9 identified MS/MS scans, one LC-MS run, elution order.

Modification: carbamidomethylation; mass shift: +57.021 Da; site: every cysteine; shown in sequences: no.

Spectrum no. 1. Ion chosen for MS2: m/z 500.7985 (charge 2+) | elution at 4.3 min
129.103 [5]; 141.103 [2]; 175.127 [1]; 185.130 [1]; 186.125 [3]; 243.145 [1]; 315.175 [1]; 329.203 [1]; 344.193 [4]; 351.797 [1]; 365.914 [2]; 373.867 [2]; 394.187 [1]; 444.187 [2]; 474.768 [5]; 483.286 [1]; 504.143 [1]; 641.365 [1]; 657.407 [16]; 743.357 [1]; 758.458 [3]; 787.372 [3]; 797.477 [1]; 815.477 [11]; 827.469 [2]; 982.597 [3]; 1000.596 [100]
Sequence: GKGTPSLGKR (very likely)
Molecular formula: C42H77N15O13 | Measured neutral mass: 999.582 Da | Residues the ladder does not order: G1-K2, P5-L7, G8-R10
Fragment ions:
657.407 → y(6)
329.203 → y(6)(2+)
758.458 → y(7) +T
815.477 → y(8) +G
186.125 → b(2) +GK
243.145 → b(3) +G
344.193 → b(4) +T
641.365 → b(7) +PSL
797.477 → y(8)-18
1000.596 → precursor

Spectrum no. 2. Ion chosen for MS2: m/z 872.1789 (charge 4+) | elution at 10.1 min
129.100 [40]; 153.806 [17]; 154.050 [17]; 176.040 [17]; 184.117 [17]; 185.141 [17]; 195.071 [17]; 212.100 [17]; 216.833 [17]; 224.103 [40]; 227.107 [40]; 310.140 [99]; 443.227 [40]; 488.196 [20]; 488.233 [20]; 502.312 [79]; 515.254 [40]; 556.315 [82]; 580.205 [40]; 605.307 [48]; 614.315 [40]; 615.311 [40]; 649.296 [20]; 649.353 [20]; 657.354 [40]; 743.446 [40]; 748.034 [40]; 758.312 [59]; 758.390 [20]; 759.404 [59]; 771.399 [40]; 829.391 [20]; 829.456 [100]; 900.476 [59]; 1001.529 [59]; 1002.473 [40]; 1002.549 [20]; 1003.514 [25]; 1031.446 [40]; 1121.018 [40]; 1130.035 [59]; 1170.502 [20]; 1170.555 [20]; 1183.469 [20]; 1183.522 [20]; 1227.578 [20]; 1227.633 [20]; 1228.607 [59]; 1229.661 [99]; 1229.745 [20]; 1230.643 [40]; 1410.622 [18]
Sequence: KKVVADTEAASEPNTSDSAAANTPETAATTPGSAPK (very likely)
Molecular formula: C144H237N41O59 | Measured neutral mass: 3484.686 Da | Residues the ladder does not order: K1-E12, P13-T15, S16-T23, P24-E25, P31-K36
Fragment ions:
556.315 → y(6)
657.354 → y(7) +T
758.390 → y(8) +T
829.456 → y(9) +A
900.476 → y(10) +A
1001.529 → y(11) +T
1227.633 → y(13) +PE
614.315 → y(13)(2+)
1229.661 → b(12)
615.311 → b(12)(2+)
771.399 → b(15)(2+) +PNT
1130.035 → b(23)(2+)
605.307 → y(13)-18(2+)
1121.018 → b(23)-18(2+)

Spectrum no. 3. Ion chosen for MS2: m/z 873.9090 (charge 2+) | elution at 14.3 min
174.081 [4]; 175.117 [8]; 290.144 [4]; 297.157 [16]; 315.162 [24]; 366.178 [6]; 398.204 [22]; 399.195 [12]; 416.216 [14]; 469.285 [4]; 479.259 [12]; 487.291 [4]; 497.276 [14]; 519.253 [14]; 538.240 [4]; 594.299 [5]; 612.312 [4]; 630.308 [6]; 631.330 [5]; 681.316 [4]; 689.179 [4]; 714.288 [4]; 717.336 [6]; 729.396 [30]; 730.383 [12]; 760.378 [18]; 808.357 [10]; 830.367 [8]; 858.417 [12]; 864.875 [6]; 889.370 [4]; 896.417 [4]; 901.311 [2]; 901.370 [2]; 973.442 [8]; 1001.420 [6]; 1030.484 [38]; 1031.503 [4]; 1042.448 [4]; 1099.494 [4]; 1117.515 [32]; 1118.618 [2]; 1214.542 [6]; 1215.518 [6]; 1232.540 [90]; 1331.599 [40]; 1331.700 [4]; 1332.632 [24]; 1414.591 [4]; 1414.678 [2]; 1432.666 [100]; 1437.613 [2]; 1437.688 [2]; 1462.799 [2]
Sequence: NSITVDSGDEPITQDR (near certain)
Molecular formula: C70H115N21O31 | Measured neutral mass: 1745.803 Da | Residues the ladder does not order: N1-I3, P11-I12, T13-Q14
Fragment ions:
175.117 → y(1) +R
290.144 → y(2) +D
519.253 → y(4) +TQ
729.396 → y(6) +PI
858.417 → y(7) +E
973.442 → y(8) +D
1030.484 → y(9) +G
1117.515 → y(10) +S
1232.540 → y(11) +D
1331.599 → y(12) +V
1432.666 → y(13) +T
315.162 → b(3) +NSI
416.216 → b(4) +T
630.308 → b(6) +VD
717.336 → b(7) +S
1099.494 → y(10)-18
1214.542 → y(11)-18
1215.518 → y(11)-17
297.157 → b(3)-18
398.204 → b(4)-18
399.195 → b(4)-17
497.276 → b(5)-18
1001.420 → b(10)-17

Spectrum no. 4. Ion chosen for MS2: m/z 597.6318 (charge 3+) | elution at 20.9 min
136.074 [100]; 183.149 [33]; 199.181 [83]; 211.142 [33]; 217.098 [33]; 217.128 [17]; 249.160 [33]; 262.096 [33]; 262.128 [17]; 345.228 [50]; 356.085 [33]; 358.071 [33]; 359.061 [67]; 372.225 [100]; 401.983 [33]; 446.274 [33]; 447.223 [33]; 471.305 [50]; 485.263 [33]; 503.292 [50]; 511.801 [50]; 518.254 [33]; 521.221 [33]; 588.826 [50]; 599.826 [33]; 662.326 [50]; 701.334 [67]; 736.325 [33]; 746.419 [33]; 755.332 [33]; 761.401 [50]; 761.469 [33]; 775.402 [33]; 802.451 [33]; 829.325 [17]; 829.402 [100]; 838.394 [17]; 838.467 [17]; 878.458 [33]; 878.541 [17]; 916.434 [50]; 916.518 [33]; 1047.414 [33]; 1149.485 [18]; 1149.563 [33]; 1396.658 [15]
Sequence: LLEELYNSQDDVPQK (very likely)
Molecular formula: C78H123N19O29 | Measured neutral mass: 1789.874 Da | Residues the ladder does not order: L1-E4, L5-Y6, D10-V12, P13-K15
Fragment ions:
372.225 → y(3) +PQK
701.334 → y(6) +DDV
829.402 → y(7) +Q
916.434 → y(8) +S
485.263 → b(4)
761.401 → b(6) +LY
199.181 → a(2)
136.074 → Y immonium

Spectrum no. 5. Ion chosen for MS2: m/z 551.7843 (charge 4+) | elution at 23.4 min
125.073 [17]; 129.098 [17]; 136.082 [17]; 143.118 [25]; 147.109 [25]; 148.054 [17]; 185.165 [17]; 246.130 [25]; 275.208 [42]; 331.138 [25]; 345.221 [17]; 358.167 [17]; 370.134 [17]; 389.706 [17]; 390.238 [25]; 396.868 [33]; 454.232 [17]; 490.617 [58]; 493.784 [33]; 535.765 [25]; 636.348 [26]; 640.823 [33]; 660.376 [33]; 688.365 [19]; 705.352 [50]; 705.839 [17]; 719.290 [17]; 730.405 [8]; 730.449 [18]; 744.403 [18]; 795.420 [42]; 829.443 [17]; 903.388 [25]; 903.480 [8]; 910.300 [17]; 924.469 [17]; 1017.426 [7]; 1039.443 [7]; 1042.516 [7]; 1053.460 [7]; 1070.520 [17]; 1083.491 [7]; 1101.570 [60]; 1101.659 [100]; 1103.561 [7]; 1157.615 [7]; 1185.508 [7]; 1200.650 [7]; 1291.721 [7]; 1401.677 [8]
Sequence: RFGWDTHGLPIEYEIDKK (very likely)
Molecular formula: C102H150N26O29 | Measured neutral mass: 2203.108 Da | Residues the ladder does not order: R1-L9, P10-I11, Y13-I15
Fragment ions:
275.208 → y(2) +KK
390.238 → y(3) +D
795.420 → y(6) +YEI
924.469 → y(7) +E
1070.520 → b(9)
535.765 → b(9)(2+)
640.823 → b(11)(2+) +PI
705.352 → b(12)(2+) +E
389.706 → y(6)-17(2+)
454.232 → y(7)-17(2+)

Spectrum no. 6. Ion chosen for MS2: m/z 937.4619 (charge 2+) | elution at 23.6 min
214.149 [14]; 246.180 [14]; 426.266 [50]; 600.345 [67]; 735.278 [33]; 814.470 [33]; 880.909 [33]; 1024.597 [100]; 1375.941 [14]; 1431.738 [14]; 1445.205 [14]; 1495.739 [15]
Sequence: EAQNYEDPITIPAGDIK (very likely)
Molecular formula: C82H128N20O30 | Measured neutral mass: 1872.909 Da | Residues the ladder does not order: E1-N4, Y5-D7, P8-I9, T10-I11, P12-K17
Fragment ions:
600.345 → y(6)
814.470 → y(8) +TI
1024.597 → y(10) +PI
1431.738 → y(13) +YED

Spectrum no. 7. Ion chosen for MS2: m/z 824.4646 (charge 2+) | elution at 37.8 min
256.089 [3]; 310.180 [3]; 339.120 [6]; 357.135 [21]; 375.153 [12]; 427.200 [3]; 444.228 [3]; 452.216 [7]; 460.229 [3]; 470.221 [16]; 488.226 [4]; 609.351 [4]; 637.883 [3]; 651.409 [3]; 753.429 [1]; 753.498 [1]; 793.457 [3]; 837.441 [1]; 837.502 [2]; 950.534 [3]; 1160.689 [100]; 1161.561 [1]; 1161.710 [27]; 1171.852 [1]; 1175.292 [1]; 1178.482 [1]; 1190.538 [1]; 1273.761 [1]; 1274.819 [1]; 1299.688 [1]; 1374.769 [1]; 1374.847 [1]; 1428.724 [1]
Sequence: GDTTIPLIDIVSIYK (very likely)
Molecular formula: C76H126N16O24 | Measured neutral mass: 1646.915 Da | Residues the ladder does not order: G1-T3, P6-I10, V11-I13, Y14-K15
Fragment ions:
310.180 → y(2) +YK
609.351 → y(5) +VSI
1160.689 → y(10)
1273.761 → y(11) +I
1374.847 → y(12) +T
375.153 → b(4)
488.226 → b(5) +I
256.089 → b(3)-18
357.135 → b(4)-18
470.221 → b(5)-18
793.457 → b(8)-18
651.409 → int(PLIDIV)

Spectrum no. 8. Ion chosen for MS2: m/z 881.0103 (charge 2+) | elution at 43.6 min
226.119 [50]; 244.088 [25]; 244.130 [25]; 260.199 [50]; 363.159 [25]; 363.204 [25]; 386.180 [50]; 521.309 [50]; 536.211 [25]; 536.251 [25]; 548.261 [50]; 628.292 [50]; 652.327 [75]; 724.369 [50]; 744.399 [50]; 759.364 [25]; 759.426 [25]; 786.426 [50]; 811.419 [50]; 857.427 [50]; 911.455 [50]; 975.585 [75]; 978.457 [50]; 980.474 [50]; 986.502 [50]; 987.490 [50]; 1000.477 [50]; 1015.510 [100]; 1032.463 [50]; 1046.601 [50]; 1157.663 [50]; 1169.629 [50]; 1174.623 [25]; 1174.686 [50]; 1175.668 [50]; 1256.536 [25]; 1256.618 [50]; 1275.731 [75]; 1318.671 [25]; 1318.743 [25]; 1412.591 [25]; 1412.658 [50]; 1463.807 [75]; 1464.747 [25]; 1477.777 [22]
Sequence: ALISTTQAIDIIFGGLK (very likely)
Molecular formula: C81H137N19O24 | Measured neutral mass: 1760.006 Da | Residues the ladder does not order: A1-I3, S4-T5, Q7-A8, I9-I12, F13-G15, L16-K17
Fragment ions:
260.199 → y(2) +LK
521.309 → y(5) +FGG
975.585 → y(9)
1174.686 → y(11) +QA
1275.731 → y(12) +T
1463.807 → y(14) +ST
786.426 → b(8)
1157.663 → y(11)-17

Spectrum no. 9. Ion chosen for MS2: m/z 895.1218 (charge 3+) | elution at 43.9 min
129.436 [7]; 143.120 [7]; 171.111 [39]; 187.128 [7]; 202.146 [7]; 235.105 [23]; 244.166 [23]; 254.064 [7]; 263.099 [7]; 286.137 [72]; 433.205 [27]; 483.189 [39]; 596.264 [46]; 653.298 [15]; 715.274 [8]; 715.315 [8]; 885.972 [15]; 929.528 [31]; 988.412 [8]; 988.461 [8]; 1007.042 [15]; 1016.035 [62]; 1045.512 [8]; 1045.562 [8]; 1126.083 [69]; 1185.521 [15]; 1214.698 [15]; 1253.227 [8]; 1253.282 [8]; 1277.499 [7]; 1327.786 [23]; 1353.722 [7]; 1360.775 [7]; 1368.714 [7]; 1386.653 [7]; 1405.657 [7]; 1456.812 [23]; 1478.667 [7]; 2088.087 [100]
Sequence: GIDFYGPYDAQELLATLKDELSPK (very likely)
Molecular formula: C123H187N27O40 | Measured neutral mass: 2682.344 Da | Residues the ladder does not order: G1-I2, P7-Y8, D9-Q11, L14-T16, L17-S22, P23-K24
Fragment ions:
244.166 → y(2) +PK
929.528 → y(8)
1214.698 → y(11) +LAT
1327.786 → y(12) +L
1456.812 → y(13) +E
885.972 → y(16)(2+) +DAQ
1016.035 → y(18)(2+) +PY
2088.087 → y(19) +G
1126.083 → y(20)(2+) +Y
171.111 → b(2) +GI
286.137 → b(3) +D
433.205 → b(4) +F
596.264 → b(5) +Y
653.298 → b(6) +G
1007.042 → y(18)-18(2+)
143.120 → a(2)
483.189 → int(DFYG)

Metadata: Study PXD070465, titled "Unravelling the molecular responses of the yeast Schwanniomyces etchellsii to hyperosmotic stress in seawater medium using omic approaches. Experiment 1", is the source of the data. Conditions of this sample: organism: Schwanniomyces etchellsii; strain: CECT 11406; material: yeast cells. Digestion of the proteins employed trypsin. What were the spectra measured on? TripleTOF 6600+.